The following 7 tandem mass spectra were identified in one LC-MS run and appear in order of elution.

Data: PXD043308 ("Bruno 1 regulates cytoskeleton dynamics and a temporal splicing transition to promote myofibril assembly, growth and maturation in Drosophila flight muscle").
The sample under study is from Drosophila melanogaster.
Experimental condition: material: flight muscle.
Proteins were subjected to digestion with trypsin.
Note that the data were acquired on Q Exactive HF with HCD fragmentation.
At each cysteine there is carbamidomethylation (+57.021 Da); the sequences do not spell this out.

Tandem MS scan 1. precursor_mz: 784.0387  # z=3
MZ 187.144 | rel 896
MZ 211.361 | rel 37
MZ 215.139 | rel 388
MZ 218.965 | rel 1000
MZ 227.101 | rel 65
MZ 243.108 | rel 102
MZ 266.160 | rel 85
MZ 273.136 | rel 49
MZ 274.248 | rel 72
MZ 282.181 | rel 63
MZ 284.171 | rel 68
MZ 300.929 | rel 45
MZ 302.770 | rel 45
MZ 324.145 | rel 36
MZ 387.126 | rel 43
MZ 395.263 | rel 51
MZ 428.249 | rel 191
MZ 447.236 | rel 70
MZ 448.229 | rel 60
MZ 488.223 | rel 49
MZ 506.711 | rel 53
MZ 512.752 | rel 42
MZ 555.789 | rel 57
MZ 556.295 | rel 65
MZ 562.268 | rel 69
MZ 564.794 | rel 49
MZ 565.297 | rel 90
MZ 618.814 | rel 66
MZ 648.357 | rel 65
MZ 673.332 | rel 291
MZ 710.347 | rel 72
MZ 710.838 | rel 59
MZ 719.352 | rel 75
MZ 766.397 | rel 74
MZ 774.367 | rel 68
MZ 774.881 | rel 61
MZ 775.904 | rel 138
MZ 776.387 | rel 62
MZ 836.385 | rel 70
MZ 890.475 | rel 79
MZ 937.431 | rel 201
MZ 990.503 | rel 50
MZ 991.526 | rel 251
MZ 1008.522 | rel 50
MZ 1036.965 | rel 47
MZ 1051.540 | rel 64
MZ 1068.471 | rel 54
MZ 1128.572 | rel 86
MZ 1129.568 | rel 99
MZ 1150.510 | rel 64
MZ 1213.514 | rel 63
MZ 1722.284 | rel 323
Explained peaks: 187.144 -> a2 | 215.139 -> b2 | 266.160 -> y2-18 | 284.171 -> y2 | 447.236 -> y3 | 512.752 -> b8^2 | 673.332 -> y5 | 836.385 -> y6 | 937.431 -> y7 | 1068.471 -> y16^2 | 1213.514 -> y9
Best match: TIVSHYWHLM(ox)ETYPEYHK, 90%

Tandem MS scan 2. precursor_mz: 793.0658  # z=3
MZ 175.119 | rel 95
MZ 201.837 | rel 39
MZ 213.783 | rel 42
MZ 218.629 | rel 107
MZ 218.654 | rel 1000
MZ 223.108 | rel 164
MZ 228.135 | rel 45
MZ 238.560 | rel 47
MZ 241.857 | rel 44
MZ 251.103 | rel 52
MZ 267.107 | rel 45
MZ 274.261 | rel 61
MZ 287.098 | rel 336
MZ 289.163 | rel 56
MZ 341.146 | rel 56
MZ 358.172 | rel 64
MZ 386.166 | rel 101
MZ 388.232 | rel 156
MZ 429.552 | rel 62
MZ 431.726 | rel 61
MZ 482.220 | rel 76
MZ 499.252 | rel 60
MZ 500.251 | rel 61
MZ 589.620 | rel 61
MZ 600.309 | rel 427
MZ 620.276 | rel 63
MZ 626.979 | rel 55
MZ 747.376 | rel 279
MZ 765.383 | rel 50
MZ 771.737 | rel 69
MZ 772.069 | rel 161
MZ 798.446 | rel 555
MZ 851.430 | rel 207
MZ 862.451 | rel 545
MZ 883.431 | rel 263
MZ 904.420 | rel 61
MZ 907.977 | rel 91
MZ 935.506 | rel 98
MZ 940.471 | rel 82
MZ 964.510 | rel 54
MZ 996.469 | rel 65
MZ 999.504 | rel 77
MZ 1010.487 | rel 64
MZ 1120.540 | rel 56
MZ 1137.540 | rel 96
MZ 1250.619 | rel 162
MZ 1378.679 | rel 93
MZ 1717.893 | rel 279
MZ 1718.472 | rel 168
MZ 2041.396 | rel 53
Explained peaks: 175.119 -> y1 | 287.098 -> b3 | 358.172 -> a4 | 386.166 -> b4 | 431.726 -> y8^2 | 482.220 -> b5-17 | 499.252 -> b5 | 500.251 -> y9^2 | 747.376 -> y7-18 | 765.383 -> y7 | 798.446 -> y8-64 | 851.430 -> y15-64^2 | 862.451 -> y8 | 883.431 -> y15^2 | 935.506 -> y9-64 | 999.504 -> y9 | 1137.540 -> b10 | 1250.619 -> b11 | 1378.679 -> b12
Best match: DGNVLLHEMQIQHPTASM(ox)IAR, 99%

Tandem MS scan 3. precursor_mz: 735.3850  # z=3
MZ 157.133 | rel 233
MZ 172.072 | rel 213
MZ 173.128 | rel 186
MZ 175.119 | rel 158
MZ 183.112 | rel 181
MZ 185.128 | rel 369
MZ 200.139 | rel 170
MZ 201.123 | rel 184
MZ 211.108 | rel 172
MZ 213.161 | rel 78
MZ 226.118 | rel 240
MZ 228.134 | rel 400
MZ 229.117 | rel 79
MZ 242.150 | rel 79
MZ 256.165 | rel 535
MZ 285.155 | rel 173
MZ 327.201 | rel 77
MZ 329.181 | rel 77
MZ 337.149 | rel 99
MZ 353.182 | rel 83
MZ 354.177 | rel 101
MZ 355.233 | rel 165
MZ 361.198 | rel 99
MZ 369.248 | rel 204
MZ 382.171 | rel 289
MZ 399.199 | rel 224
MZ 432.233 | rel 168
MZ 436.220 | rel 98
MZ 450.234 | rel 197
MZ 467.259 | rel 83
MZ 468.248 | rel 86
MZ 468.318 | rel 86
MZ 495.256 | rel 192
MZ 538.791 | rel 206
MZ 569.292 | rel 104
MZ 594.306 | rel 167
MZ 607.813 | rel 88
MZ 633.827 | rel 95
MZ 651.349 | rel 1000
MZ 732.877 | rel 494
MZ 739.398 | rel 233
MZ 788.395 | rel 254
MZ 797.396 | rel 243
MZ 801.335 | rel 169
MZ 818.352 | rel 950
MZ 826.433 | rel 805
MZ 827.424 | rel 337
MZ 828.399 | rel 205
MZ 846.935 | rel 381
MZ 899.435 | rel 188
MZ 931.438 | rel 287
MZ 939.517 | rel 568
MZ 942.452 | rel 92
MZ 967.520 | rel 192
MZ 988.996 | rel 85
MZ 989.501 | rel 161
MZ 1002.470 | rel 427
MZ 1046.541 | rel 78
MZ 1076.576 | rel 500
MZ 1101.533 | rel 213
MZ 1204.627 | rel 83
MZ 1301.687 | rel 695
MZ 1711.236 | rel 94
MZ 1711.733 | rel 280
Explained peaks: 172.072 -> NG internal | 173.128 -> LS-28 internal | 175.119 -> y1 | 183.112 -> LS-18 internal | 200.139 -> a2 | 201.123 -> LS internal | 211.108 -> b2-17 | 213.161 -> LV internal | 226.118 -> PQ internal | 228.134 -> b2 | 229.117 -> VE internal | 285.155 -> b3 | 327.201 -> NLV internal | 361.198 -> y2 | 382.171 -> b4-17 | 399.199 -> b4 | 432.233 -> y3 | 495.256 -> b5-17 | 538.791 -> y9^2 | 569.292 -> y4 | 594.306 -> y10-17^2 | 651.349 -> y11^2 | 732.877 -> y12^2 | 739.398 -> y6 | 788.395 -> y13-18^2 | 797.396 -> y13^2 | 826.433 -> y7 | 846.935 -> y14^2 | 939.517 -> y8 | 988.996 -> y17^2 | 989.501 -> y17^2 M+1 | 1076.576 -> y9 | 1204.627 -> y10 | 1301.687 -> y11
Best match: LNGNLVEYPQHLSGLHAWR, 99%

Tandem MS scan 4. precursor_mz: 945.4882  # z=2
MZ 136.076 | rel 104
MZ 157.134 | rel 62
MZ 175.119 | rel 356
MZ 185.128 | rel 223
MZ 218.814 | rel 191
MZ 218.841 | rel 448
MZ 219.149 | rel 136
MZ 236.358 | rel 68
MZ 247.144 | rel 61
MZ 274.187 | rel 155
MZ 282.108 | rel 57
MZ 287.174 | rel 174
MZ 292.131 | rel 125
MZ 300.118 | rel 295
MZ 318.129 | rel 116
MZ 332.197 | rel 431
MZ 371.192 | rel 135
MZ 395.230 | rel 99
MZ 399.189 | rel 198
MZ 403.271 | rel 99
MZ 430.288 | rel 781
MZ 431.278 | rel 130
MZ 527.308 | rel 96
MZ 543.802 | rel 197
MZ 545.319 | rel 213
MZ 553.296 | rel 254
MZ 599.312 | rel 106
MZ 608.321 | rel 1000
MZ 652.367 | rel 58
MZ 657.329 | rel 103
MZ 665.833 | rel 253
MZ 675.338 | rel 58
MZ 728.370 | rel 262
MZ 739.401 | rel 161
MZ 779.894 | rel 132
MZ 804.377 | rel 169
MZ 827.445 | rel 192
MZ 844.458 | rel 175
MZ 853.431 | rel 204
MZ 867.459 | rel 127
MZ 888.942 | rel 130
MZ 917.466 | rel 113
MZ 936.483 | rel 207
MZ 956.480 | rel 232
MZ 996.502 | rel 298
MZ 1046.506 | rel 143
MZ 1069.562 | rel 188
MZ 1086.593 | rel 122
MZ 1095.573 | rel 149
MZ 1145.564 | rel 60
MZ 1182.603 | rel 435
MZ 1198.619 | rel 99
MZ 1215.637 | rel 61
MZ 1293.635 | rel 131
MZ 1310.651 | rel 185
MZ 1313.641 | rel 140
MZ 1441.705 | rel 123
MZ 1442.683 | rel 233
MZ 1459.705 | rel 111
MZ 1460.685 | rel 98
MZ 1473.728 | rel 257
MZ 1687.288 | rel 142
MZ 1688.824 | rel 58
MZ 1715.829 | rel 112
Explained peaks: 157.134 -> a2 | 175.119 -> y1 | 185.128 -> b2 | 219.149 -> FV-28 internal | 247.144 -> FV internal | 274.187 -> y2 | 332.197 -> b3 | 430.288 -> y3 | 527.308 -> y4-18 | 543.802 -> y9^2 | 545.319 -> y4 | 599.312 -> y10-18^2 | 608.321 -> y10^2 | 657.329 -> b6-18 | 665.833 -> y11^2 | 675.338 -> b6 | 728.370 -> y6-17 | 779.894 -> y13^2 | 804.377 -> b7 | 827.445 -> y7-17 | 844.458 -> y7 | 853.431 -> y14^2 | 888.942 -> y15^2 | 917.466 -> b8 | 936.483 -> p-18^2 | 956.480 -> y8-17 | 1046.506 -> b9 | 1069.562 -> y9-17 | 1086.593 -> y9 | 1145.564 -> b10 | 1198.619 -> b11-18 | 1215.637 -> y10 | 1313.641 -> y11-17 | 1441.705 -> y12-18 | 1442.683 -> b13-18 | 1459.705 -> y12 | 1460.685 -> b13 | 1688.824 -> y14-17 | 1715.829 -> b15
Best match: LAFVEDELEVAEDRVR, 99%

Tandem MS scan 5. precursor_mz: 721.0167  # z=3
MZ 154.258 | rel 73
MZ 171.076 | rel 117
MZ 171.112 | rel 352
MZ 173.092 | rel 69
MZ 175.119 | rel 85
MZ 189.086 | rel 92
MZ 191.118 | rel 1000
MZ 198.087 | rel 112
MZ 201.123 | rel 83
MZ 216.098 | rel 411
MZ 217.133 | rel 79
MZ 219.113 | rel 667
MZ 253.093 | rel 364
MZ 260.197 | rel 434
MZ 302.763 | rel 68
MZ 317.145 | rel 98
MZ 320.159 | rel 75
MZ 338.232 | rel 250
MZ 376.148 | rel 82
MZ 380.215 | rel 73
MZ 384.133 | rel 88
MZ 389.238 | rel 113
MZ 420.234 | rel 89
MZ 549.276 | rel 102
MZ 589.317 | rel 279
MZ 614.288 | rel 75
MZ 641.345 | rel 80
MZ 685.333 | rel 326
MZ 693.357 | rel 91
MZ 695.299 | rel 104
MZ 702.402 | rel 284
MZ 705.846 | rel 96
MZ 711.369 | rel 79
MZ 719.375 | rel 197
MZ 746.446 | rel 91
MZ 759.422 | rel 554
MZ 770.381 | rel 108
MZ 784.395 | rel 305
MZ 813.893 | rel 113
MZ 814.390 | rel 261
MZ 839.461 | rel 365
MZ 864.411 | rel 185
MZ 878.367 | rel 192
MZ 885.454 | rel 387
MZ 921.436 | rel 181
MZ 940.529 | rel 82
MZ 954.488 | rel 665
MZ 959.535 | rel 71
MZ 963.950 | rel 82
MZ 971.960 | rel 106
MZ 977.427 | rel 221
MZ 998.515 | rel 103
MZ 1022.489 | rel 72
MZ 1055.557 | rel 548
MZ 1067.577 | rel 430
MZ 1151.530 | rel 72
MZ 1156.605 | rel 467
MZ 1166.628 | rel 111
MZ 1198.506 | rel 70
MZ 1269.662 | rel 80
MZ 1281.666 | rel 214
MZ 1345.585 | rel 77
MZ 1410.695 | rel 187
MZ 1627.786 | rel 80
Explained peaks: 171.076 -> TS-18 internal | 173.092 -> AT internal | 189.086 -> TS internal | 191.118 -> a2 | 198.087 -> TN-18 internal | 216.098 -> TN internal | 219.113 -> b2 | 253.093 -> DH internal | 260.197 -> y2 | 317.145 -> TNT internal | 320.159 -> b3 | 389.238 -> y3 | 420.234 -> y7^2 | 589.317 -> y5 | 641.345 -> y11^2 | 702.402 -> y6 | 705.846 -> y12^2 | 770.381 -> y13^2 | 813.893 -> y14^2 | 839.461 -> y7 | 864.411 -> y15^2 | 921.436 -> y16^2 | 954.488 -> y8 | 971.960 -> y17^2 | 1067.577 -> y9 | 1166.628 -> y10 | 1281.666 -> y11 | 1410.695 -> y12
Best match: FATNTSEEDVIDHLAEELK, 99%

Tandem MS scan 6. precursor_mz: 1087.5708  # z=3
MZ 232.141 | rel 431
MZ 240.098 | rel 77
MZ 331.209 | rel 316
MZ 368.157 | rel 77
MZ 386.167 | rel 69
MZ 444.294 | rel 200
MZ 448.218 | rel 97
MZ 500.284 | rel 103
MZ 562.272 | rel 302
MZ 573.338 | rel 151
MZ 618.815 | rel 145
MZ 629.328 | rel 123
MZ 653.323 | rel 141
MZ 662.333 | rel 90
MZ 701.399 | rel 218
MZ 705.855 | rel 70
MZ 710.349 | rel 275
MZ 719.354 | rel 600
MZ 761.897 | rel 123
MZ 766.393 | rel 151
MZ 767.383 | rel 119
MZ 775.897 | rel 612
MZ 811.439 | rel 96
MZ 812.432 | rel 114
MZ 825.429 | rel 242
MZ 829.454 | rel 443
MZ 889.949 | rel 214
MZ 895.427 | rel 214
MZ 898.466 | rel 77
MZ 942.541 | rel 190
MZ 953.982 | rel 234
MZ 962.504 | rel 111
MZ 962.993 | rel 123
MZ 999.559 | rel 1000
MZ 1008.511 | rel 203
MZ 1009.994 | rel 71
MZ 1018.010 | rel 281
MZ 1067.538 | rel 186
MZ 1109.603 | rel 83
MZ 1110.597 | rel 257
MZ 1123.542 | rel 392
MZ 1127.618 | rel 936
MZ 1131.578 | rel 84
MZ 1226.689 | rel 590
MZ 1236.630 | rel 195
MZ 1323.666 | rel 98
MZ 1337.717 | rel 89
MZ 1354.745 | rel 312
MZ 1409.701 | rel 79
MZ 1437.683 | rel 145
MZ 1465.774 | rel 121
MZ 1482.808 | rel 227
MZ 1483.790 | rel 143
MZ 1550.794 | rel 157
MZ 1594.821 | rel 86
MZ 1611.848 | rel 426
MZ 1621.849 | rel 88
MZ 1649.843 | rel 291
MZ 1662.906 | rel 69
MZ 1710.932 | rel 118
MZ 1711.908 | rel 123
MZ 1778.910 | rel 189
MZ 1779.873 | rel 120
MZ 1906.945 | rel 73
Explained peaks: 232.141 -> y2 | 331.209 -> y3 | 368.157 -> EQQ-18 internal | 386.167 -> EQQ internal | 444.294 -> y4 | 448.218 -> b7^2 | 500.284 -> b4 | 562.272 -> b9^2 | 573.338 -> y5 | 618.815 -> b10^2 | 629.328 -> b5 | 653.323 -> b11-18^2 | 662.333 -> b11^2 | 701.399 -> y6 | 710.349 -> b12-18^2 | 719.354 -> b12^2 | 766.393 -> b6 | 767.383 -> b13-17^2 | 775.897 -> b13^2 | 811.439 -> y7-18 | 812.432 -> y7-17 | 825.429 -> b14^2 | 829.454 -> y7 | 889.949 -> b15^2 | 895.427 -> b7 | 942.541 -> y8 | 953.982 -> b16^2 | 999.559 -> y9 | 1008.511 -> b8 | 1018.010 -> b17^2 | 1067.538 -> b18^2 | 1109.603 -> y10-18 | 1110.597 -> y10-17 | 1123.542 -> b9 | 1127.618 -> y10 | 1131.578 -> b19^2 | 1226.689 -> y11 | 1236.630 -> b10 | 1323.666 -> b11 | 1337.717 -> y12-17 | 1354.745 -> y12 | 1482.808 -> y13 | 1550.794 -> b13 | 1594.821 -> y14-17 | 1611.848 -> y14 | 1621.849 -> a14 | 1649.843 -> b14 | 1710.932 -> y15 | 1778.910 -> b15 | 1906.945 -> b16
Best match: TRIEEHELDLSNLVEQQVQGIQQEIVGR, 99%

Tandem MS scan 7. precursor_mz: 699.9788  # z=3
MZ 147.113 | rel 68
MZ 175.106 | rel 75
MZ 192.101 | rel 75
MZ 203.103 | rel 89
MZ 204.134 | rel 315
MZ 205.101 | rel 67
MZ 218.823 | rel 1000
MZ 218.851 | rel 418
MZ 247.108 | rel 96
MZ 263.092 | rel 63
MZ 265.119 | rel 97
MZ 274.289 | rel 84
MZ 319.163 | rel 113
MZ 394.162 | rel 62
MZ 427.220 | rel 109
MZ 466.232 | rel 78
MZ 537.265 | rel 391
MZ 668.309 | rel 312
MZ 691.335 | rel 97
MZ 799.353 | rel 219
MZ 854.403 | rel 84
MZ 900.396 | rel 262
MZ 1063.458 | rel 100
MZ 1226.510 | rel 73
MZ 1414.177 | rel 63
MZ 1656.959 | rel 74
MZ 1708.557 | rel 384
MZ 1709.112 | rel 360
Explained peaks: 147.113 -> y1 | 175.106 -> a2 | 203.103 -> b2 | 204.134 -> y2 | 247.108 -> TY-18 internal | 265.119 -> TY internal | 319.163 -> y3 | 394.162 -> YTE internal | 466.232 -> y4 | 537.265 -> y5 | 668.309 -> y6 | 691.335 -> b6-18 | 799.353 -> y7 | 854.403 -> b7-18 | 900.396 -> y8 | 1063.458 -> y9 | 1226.510 -> y10
Best match: TTYTELYYYTMMAFDGK, 99%